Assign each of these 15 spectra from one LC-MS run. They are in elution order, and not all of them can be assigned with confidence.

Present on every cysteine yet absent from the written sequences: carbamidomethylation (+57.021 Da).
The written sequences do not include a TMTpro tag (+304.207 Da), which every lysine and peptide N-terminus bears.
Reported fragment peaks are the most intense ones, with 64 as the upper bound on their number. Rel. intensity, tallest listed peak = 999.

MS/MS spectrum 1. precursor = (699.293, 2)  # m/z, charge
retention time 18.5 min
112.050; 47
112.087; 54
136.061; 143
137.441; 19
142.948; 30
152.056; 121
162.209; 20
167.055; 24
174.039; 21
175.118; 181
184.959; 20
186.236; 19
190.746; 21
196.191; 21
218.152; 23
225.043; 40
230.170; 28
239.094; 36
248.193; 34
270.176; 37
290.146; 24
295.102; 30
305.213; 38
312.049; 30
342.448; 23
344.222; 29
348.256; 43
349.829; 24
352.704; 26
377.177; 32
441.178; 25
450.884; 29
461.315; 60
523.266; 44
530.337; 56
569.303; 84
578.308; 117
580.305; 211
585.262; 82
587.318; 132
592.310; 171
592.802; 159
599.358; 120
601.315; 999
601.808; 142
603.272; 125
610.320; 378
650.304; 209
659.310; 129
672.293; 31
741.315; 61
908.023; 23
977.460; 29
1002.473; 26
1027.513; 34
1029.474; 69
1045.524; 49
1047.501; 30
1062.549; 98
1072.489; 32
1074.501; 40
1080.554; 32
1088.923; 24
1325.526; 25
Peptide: RS[Phospho]S[Phospho]PESDR [99%]
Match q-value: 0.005
Taxon: Mus musculus
Residues whose order the peaks leave open: P4-E5
Fragment ions: y1 +R (175.12); y2 +D (290.15); y3 +S (377.18); y5 +PE (603.27); b1 +R (461.32); y5-H2O (585.26); y6-H3PO4 (672.29); b2-H3PO4 (530.34); parent-H3PO4 2+ (650.30); Imm-R-NH3 (112.09); whole tag (305.21)

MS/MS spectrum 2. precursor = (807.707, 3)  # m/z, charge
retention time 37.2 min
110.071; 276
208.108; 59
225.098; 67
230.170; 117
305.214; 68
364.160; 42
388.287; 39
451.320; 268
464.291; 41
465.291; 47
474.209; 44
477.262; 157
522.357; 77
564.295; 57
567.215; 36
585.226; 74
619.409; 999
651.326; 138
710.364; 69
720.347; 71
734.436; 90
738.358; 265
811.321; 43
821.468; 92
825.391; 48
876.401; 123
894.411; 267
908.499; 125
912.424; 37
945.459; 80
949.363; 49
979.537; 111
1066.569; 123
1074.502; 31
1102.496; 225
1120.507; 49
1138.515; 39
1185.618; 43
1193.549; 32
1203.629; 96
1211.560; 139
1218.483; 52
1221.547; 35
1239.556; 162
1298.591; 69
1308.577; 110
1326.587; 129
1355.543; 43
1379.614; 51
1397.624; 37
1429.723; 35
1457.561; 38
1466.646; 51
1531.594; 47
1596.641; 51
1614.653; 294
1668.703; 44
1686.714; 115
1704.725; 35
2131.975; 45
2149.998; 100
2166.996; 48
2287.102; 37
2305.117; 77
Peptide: GDSSSSS[Phospho]PEHSASSDPAK [99%]
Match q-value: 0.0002
Taxon: Mus musculus
Residues whose order the peaks leave open: G1-D2, P8-E9
Fragment ions: y1 +K (451.32); y2 +A (522.36); y3 +P (619.41); y4 +D (734.44); y5 +S (821.47); y6 +S (908.50); y7 +A (979.54); y8 +S (1066.57); y9 +H (1203.63); y11 +PE (1429.72); b2 +GD (477.26); b3 +S (564.30); b4 +S (651.33); b5 +S (738.36); b6 +S (825.39); b9 +S[Phospho]PE (1218.48); b10 +H (1355.54); y9-H2O (1185.62); b5-H2O (720.35); b7-H3PO4 (894.41); b9-H3PO4 (1120.51); b15-H3PO4 (1704.73); a5 (710.36); int HS (225.10); int PEH (364.16); Imm-H (110.07); whole tag (305.21)

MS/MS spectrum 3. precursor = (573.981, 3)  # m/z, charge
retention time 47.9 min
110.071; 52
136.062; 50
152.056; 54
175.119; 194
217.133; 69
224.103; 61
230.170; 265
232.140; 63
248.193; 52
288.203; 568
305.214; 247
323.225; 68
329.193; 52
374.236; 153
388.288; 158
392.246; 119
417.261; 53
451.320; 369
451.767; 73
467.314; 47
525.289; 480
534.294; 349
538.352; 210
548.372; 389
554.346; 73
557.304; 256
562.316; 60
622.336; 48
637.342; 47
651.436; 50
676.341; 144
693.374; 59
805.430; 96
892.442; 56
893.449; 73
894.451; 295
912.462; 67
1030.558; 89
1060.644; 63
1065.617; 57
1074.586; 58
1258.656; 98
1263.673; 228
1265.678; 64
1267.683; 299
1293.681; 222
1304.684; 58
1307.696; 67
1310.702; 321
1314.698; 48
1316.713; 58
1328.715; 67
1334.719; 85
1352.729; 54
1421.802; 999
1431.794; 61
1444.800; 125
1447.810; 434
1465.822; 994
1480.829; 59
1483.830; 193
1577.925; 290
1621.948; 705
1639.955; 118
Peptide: STS[Phospho]LNERPK [55%]; or ST[Phospho]SLNERPK [25%]
The peaks do not settle the modification site.
Taxon: Mus musculus
Fragment ions (first sequence): y1 +K (451.32); y2 +P (548.37); y4 2+ +ER (417.26); y6 +LN (1060.64); b1 +S (392.25); b3-H3PO4 (562.32); b7-H3PO4 (1074.59); whole tag (305.21)

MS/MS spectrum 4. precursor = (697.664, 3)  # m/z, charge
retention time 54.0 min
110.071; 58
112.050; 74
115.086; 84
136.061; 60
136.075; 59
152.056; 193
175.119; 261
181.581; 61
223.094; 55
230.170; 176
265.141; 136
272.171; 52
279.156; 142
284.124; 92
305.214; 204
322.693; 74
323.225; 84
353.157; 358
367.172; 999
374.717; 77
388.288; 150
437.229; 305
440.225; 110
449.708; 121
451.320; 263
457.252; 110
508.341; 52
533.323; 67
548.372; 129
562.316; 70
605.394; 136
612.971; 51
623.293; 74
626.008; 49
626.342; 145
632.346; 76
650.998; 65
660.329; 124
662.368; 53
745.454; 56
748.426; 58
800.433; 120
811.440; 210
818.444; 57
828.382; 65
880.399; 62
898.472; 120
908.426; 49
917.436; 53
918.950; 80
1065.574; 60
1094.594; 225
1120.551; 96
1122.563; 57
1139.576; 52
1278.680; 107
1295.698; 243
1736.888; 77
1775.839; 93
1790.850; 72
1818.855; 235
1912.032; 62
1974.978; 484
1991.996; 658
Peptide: ARTDS[Phospho]TSDGRPAWMR [50%]; or ARTDSTS[Phospho]DGRPAWMR [25%]; or ARTDST[Phospho]SDGRPAWMR [15%]
The peaks do not settle the modification site.
Taxon: Mus musculus
Fragment ions (first sequence): y1 +R (175.12); y5 (660.33); y7 2+ +GR (437.23); b4 (748.43); b4 2+ (374.72); y11-H3PO4 2+ (623.29); b8-H3PO4 (1120.55); whole tag (305.21)

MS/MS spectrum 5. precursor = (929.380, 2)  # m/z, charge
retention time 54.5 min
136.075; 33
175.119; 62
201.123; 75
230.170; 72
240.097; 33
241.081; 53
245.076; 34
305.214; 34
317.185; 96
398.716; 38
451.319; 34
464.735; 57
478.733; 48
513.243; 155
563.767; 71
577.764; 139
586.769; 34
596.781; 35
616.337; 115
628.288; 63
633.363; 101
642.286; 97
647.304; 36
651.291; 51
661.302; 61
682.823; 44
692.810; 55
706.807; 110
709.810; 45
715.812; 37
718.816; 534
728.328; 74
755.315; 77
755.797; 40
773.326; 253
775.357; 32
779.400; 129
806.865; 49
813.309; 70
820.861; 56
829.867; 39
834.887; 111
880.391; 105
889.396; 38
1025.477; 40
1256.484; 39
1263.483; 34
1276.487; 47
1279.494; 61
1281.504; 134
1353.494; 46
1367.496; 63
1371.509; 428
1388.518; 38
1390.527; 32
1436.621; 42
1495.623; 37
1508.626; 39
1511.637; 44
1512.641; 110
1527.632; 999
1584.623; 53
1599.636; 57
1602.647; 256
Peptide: GRDYCS[Phospho]EEEDIT [99%]
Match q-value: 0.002
Taxon: Mus musculus
Residues whose order the peaks leave open: G1-D3, Y4-E9, I11-T12
Fragment ions: b3 +GRD (633.36); b9 2+ (755.80); b10 2+ +D (813.31); b3-NH3 (616.34); b4-NH3 (779.40); b6-H3PO4 (1025.48); b6-H3PO4 2+ (513.24); b7-H3PO4 2+ (577.76); b8-H3PO4 2+ (642.29); b9-H3PO4 2+ (706.81); b10-H3PO4 (1527.63); b11-H3PO4 2+ (820.86); parent-H3PO4 2+ (880.39); Imm-Y (136.08); whole tag (305.21)

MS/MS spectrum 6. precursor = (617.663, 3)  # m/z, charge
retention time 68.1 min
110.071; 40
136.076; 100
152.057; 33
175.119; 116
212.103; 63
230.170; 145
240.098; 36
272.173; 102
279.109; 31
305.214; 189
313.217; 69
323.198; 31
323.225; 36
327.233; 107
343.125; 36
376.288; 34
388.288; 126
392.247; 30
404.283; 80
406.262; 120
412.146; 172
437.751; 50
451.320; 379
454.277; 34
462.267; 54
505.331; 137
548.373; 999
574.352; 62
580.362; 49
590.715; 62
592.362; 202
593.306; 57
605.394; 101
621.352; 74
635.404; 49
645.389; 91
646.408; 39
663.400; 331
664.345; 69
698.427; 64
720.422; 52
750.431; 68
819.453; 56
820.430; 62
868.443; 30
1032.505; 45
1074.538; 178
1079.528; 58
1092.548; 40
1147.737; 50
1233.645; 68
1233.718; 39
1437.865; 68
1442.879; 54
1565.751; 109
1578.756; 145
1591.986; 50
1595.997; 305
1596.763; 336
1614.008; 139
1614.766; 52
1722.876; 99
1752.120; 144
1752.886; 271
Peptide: TVSASS[Phospho]TGDLPK [75%]; or TVSASST[Phospho]GDLPK [20%]
The peaks do not settle the modification site.
Taxon: Mus musculus
Fragment ions (first sequence): y1 +K (451.32); y2 +P (548.37); b1 +T (406.26); b2 +V (505.33); b3 +S (592.36); b4 +A (663.40); b5 +S (750.43); b3-H2O (574.35); b4-H2O (645.39); b6-H3PO4 (819.45); b9-H3PO4 (1092.55); a4 (635.40); whole tag (305.21)

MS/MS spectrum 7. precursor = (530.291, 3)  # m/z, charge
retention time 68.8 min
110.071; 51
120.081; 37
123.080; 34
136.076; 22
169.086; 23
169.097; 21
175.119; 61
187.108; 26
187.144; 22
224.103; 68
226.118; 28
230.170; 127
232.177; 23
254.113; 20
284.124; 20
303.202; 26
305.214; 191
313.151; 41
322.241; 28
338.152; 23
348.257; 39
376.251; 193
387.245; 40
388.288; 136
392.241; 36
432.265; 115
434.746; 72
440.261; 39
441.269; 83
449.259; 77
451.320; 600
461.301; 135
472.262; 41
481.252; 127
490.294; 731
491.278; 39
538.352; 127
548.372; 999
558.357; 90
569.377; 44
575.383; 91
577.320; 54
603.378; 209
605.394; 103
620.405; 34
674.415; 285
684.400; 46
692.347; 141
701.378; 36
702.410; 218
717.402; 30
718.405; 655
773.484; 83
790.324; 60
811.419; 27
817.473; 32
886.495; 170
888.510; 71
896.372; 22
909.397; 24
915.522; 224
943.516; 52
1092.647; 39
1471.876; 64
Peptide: ANIDVS[Phospho]GPK [99%]
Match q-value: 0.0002
Taxon: Mus musculus
Residues whose order the peaks leave open: none
Fragment ions: y1 +K (451.32); y2 +P (548.37); y3 +G (605.39); y3 2+ (303.20); b1 +A (376.25); b2 +N (490.29); b3 +I (603.38); b4 +D (718.41); b5 +V (817.47); y4-H3PO4 (674.42); y5-H3PO4 (773.48); y5-H3PO4 2+ (387.25); y6-H3PO4 (888.51); b4-NH3 (701.38); b6-H3PO4 (886.50); b7-H3PO4 (943.52); a1 (348.26); a3 (575.38); whole tag (305.21)

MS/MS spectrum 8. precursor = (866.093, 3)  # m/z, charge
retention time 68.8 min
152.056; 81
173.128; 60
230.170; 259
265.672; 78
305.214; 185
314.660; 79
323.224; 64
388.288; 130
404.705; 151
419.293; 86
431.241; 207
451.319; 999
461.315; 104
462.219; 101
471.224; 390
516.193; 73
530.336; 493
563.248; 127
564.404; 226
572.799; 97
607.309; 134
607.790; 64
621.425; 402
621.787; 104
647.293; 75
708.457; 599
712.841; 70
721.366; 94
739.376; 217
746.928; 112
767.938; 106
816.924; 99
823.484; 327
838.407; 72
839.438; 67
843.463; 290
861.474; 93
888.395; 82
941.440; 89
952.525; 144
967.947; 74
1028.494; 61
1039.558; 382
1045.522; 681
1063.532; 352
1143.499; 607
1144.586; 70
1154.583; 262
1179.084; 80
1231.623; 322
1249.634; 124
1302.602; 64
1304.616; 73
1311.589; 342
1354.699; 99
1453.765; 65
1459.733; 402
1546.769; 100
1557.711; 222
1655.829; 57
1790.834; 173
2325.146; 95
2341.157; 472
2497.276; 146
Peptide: RS[Phospho]PTDSDVSLDSEDSGLK [99%]
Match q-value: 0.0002
Residues whose order the peaks leave open: P3-D5, S6-D7, S9-L10
Fragment ions: y1 +K (451.32); y2 +L (564.40); y3 +G (621.43); y4 +S (708.46); y5 +D (823.48); y6 +E (952.53); y7 +S (1039.56); y8 +D (1154.58); y10 +SL (1354.70); y11 +V (1453.77); y13 +SD (1655.83); b1 +R (461.32); b2 2+ +S[Phospho] (314.66); b5 +PTD (941.44); b5 2+ (471.22); b7 +SD (1143.50); b8 2+ +V (621.79); b11 +SLD (1557.71); b2-H3PO4 (530.34); b2-H3PO4 2+ (265.67); b4-H2O 2+ (404.71); b5-H3PO4 (843.46); b5-H2O 2+ (462.22); b7-H3PO4 (1045.52); b7-H2O 2+ (563.25); b8-H3PO4 (1144.59); b8-H3PO4 2+ (572.80); b9-H3PO4 (1231.62); b9-H2O (1311.59); b10-H2O 2+ (712.84); b11-H3PO4 (1459.73); b12-H3PO4 (1546.77); b13-H3PO4 2+ (838.41); b14-H3PO4 (1790.83); b16-H3PO4 2+ (967.95); int PTDSD (516.19); whole tag (305.21)

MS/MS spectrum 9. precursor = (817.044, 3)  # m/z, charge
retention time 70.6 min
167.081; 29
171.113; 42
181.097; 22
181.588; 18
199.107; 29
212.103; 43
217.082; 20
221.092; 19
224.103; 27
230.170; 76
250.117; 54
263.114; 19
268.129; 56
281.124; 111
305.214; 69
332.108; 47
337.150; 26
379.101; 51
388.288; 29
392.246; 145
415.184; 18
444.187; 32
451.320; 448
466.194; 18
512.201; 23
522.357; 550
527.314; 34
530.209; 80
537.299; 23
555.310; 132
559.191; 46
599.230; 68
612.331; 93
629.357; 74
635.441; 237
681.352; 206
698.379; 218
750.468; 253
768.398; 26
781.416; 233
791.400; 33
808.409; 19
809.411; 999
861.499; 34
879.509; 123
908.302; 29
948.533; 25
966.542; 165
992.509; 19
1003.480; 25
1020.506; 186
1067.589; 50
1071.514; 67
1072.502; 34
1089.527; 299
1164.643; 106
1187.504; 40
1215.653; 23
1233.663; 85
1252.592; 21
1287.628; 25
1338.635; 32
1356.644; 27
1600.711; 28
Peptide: SYGS[Phospho]QPNS[Phospho]PTSEDLAK [99%]
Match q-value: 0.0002
Taxon: Mus musculus
Residues whose order the peaks leave open: S4-S8
Fragment ions: y1 +K (451.32); y2 +A (522.36); y3 +L (635.44); y4 +D (750.47); y5 +E (879.51); y6 +S (966.54); y7 +T (1067.59); y8 +P (1164.64); b1 +S (392.25); b2 +Y (555.31); b3 +G (612.33); y5-H2O (861.50); y6-H2O (948.53); y9-H3PO4 (1233.66); b2-H2O (537.30); b4-H3PO4 (681.35); b5-H3PO4 (809.41); b7-H3PO4 (1020.51); b8-H3PO4 (1187.50); a2 (527.31); int PT-CO (171.11); int PT-H2O (181.10); int PT (199.11); int PN (212.10); int SE (217.08); int YG (221.09); int SED (332.11); int PNS[Phospho] (379.10); int PTSE (415.18); int PTSED (530.21); whole tag (305.21)

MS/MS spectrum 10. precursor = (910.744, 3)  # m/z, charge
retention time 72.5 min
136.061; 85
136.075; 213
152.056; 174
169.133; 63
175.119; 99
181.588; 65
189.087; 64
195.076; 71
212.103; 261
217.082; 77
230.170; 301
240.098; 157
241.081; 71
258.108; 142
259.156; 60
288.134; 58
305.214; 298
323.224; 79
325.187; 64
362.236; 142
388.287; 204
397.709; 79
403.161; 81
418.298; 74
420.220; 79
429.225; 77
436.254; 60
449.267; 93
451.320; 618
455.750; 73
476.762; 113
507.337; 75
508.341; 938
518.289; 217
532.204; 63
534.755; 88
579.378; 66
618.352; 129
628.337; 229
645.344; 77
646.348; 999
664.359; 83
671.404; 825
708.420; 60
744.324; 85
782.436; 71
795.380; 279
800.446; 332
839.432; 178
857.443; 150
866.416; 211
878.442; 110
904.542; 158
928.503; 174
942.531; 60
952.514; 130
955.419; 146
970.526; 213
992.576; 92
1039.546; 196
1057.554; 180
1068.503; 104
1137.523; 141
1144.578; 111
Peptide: GSS[Phospho]QPNLS[Phospho]TSYSEQEYGK [45%]; or GSS[Phospho]QPNLSTS[Phospho]YSEQEYGK [25%]; or GSS[Phospho]QPNLSTSY[Phospho]SEQEYGK [15%]; or GSS[Phospho]QPNLST[Phospho]SYSEQEYGK [10%]
The peaks do not settle the modification site.
Taxon: Mus musculus
Fragment ions (first sequence): y1 +K (451.32); y2 +G (508.34); y3 +Y (671.40); y4 +E (800.45); y5 +Q (928.50); y6 +E (1057.55); y7 +S (1144.58); b1 +G (362.24); b2 +S (449.27); b4 +S[Phospho]Q (744.32); b6 +PN (955.42); b7 +L (1068.50); y4-H2O (782.44); y5-H2O 2+ (455.75); y6-H2O (1039.55); b3-H3PO4 (518.29); b4-H3PO4 (646.35); b6-H3PO4 (857.44); b7-H3PO4 (970.53); b8-H3PO4 (1137.52); int TS (189.09); int PN (212.10); int SE (217.08); int EQ-H2O (240.10); int EQ (258.11); int PNL (325.19); Imm-Y (136.08); whole tag (305.21)

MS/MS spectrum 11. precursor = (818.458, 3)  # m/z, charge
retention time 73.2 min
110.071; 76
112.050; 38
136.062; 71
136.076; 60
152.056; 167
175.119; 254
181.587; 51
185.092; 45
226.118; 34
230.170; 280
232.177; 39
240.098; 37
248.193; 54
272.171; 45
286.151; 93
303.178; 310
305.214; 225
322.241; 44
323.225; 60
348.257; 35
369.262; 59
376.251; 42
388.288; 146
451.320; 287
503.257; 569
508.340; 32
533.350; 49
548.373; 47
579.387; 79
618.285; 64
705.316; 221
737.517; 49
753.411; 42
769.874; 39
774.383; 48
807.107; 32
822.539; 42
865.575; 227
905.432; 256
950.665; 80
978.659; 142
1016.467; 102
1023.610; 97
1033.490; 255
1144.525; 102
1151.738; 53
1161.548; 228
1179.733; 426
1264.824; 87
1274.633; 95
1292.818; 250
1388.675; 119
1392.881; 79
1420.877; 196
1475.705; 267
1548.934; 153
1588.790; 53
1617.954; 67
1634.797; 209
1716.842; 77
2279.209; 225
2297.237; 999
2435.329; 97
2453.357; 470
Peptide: KQISNLQQSISDAEQR [99%]
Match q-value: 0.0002
Taxon: Homo sapiens
Residues whose order the peaks leave open: S9-I10, A13-E14
Fragment ions: y1 +R (175.12); y2 +Q (303.18); y4 +AE (503.26); y5 +D (618.29); y6 +S (705.32); y8 +SI (905.43); y9 +Q (1033.49); y10 +Q (1161.55); y11 +L (1274.63); y12 +N (1388.68); y13 +S (1475.71); y14 +I (1588.79); y15 +Q (1716.84); b1 +K (737.52); b1 2+ (369.26); b2 +Q (865.58); b3 +I (978.66); b4 2+ +S (533.35); b5 +N (1179.73); b6 +L (1292.82); b7 +Q (1420.88); b8 +Q (1548.93); y2-NH3 (286.15); y9-NH3 (1016.47); y10-NH3 (1144.53); b9-H2O (1617.95); a3 (950.67); a5 (1151.74); a6 (1264.82); a7 (1392.88); parent (2453.36); whole tag (305.21)

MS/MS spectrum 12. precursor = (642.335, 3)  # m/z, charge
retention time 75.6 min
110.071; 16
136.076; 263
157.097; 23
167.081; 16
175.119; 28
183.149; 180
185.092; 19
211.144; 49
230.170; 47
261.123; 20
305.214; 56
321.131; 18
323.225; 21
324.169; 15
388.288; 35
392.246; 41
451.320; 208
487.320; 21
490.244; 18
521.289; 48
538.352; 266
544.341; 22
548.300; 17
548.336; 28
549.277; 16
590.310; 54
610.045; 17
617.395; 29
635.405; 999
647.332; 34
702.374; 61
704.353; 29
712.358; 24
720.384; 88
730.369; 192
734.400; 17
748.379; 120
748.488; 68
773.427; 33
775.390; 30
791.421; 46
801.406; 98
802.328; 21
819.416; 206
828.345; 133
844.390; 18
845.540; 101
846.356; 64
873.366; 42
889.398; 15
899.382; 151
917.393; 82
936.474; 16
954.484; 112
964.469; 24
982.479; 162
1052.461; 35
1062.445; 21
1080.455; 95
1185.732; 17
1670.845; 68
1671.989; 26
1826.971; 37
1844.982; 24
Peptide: SES[Phospho]GTAYPLPSK [99%]
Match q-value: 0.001
Taxon: Mus musculus
Residues whose order the peaks leave open: S3-T5
Fragment ions: y1 +K (451.32); y2 +S (538.35); y3 +P (635.41); y4 +L (748.49); y5 +P (845.54); b1 +S (392.25); b2 +E (521.29); b5 +S[Phospho]GT (846.36); b6 +A (917.39); b7 +Y (1080.46); y3-H2O (617.40); b3-H3PO4 (590.31); b4-H3PO4 (647.33); b5-H3PO4 (748.38); b5-H2O (828.35); b6-H3PO4 (819.42); b6-H2O (899.38); b7-H3PO4 (982.48); b7-H2O (1062.45); a6 (889.40); a7 (1052.46); int PS-CO (157.10); int PS-H2O (167.08); int PL-CO (183.15); int PS (185.09); int PL (211.14); int YP (261.12); Imm-Y (136.08); whole tag (305.21)

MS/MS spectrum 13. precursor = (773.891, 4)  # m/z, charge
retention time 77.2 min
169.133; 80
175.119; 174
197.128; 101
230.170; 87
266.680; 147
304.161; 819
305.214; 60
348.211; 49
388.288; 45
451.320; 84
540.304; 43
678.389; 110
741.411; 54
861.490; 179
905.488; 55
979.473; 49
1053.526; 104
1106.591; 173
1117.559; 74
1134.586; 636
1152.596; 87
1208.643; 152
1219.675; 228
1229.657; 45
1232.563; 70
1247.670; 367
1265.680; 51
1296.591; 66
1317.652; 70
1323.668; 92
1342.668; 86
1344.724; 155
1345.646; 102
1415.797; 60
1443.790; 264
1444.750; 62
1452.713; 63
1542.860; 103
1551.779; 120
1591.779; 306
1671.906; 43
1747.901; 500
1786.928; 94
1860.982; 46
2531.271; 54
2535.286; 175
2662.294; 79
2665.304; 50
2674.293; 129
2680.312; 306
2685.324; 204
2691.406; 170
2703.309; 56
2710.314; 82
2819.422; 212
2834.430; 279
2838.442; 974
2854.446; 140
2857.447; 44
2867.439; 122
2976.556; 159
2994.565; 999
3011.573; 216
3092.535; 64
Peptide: ARYPS[Phospho]GSEIPVVEDEEKVDER [65%]; or ARYPSGS[Phospho]EIPVVEDEEKVDER [35%]
The peaks do not settle the modification site.
Fragment ions (first sequence): y1 +R (175.12); y2 +E (304.16); y6 2+ (540.30); y7 +E (1208.64); y8 +D (1323.67); y9 +E (1452.71); y10 +V (1551.78); y12 +PV (1747.90); y13 +I (1860.98); b2 2+ +AR (266.68); b3 2+ +Y (348.21); b8 (1232.56); b9 +I (1345.65); b3-NH3 (678.39); b5-H3PO4 (861.49); b8-H3PO4 (1134.59); b9-H3PO4 (1247.67); b10-H3PO4 (1344.72); b11-H3PO4 (1443.79); b12-H3PO4 (1542.86); b13-H3PO4 (1671.91); b14-H3PO4 (1786.93); b19-H3PO4 (2691.41); a9 (1317.65); parent (3092.54); int PV-CO (169.13); int PV (197.13); whole tag (305.21)

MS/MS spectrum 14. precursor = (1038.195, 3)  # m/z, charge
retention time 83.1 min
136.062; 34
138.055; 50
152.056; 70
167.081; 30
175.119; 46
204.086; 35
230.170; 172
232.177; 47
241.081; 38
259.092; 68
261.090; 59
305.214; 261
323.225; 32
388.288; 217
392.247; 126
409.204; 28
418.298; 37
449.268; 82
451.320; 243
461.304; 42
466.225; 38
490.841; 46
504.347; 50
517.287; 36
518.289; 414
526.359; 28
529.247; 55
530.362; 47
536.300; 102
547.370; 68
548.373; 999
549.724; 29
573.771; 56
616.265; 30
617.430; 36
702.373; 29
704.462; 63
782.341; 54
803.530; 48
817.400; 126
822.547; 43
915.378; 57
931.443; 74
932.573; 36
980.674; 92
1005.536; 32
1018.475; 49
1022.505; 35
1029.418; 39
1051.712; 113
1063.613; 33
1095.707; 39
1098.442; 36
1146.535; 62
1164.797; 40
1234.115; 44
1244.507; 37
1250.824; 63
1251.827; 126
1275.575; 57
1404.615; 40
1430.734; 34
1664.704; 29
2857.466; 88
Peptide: SGS[Phospho]PSDNSGAEEMEVSLAKPK [98%]
Taxon: Mus musculus
Residues whose order the peaks leave open: P4-D6, S8-A10, E11-V15
Fragment ions: y1 +K (451.32); y2 +P (548.37); y3 +K (980.67); y3 2+ (490.84); y4 +A (1051.71); y4 2+ (526.36); y5 +L (1164.80); y6 +S (1251.83); b1 +S (392.25); b2 +G (449.27); b3 +S[Phospho] (616.27); b6 +PSD (915.38); b7 +N (1029.42); b10 +SGA (1244.51); y2-H2O (530.36); b3-H3PO4 (518.29); b5-H3PO4 (702.37); b5-H2O (782.34); b6-H3PO4 (817.40); b7-H3PO4 (931.44); b8-H3PO4 (1018.48); b8-H2O (1098.44); b10-H3PO4 (1146.54); b11-H3PO4 (1275.58); b12-H3PO4 (1404.62); b14-H3PO4 (1664.70); b19-H3PO4 2+ (1234.12); parent-H3PO4 3+ (1005.54); int EE-H2O (241.08); int EE (259.09); int EM (261.09); int AK (504.35); int LAK (617.43); int SLAK (704.46); whole tag (305.21)

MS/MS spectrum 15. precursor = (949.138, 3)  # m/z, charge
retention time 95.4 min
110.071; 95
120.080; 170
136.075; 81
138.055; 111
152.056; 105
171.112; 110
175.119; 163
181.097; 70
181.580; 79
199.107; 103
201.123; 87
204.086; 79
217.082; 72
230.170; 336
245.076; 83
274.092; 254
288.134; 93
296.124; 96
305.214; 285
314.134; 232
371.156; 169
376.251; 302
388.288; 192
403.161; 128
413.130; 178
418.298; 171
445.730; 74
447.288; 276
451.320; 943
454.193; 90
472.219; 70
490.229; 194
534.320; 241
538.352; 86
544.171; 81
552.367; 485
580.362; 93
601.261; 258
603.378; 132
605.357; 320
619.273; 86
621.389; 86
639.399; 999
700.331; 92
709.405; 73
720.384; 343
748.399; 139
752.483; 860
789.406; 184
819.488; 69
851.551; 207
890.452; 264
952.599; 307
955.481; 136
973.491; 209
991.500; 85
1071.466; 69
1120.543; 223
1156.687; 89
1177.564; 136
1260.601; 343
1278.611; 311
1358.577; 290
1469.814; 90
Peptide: AASADS[Phospho]TTEGTPTDGFTVLSTK [90%]; or AASADST[Phospho]TEGTPTDGFTVLSTK [5%]
The peaks do not settle the modification site.
Taxon: Mus musculus
Residues whose order the peaks leave open: S6-T11, P12-D14, G15-F16
Fragment ions (first sequence): y1 +K (451.32); y2 +T (552.37); y3 +S (639.40); y4 +L (752.48); y5 +V (851.55); y6 +T (952.60); y8 +GF (1156.69); y11 +PTD (1469.81); b1 +A (376.25); b2 +A (447.29); b3 +S (534.32); b4 +A (605.36); b5 +D (720.38); y3-H2O (621.39); b6-H3PO4 (789.41); b7-H3PO4 (890.45); b8-H3PO4 (991.50); b8-H2O (1071.47); b9-H3PO4 (1120.54); b10-H3PO4 (1177.56); b11-H3PO4 (1278.61); b11-H2O (1358.58); int TP-CO (171.11); int TP-H2O (181.10); int TP (199.11); int TV (201.12); int TD (217.08); int PTD-H2O (296.12); int PTD (314.13); int PTDG (371.16); int PTDGFT (619.27); Imm-F (120.08); whole tag (305.21)

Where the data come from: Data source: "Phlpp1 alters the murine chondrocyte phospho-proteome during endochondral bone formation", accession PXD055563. Sampled organism(s): Mus musculus. Sample details: material: chondrocytes; extract: phosphopeptide enriched (Fe-NTA); fraction: 09. Cleavage enzyme: trypsin. MS/MS acquired on Orbitrap Fusion Lumos.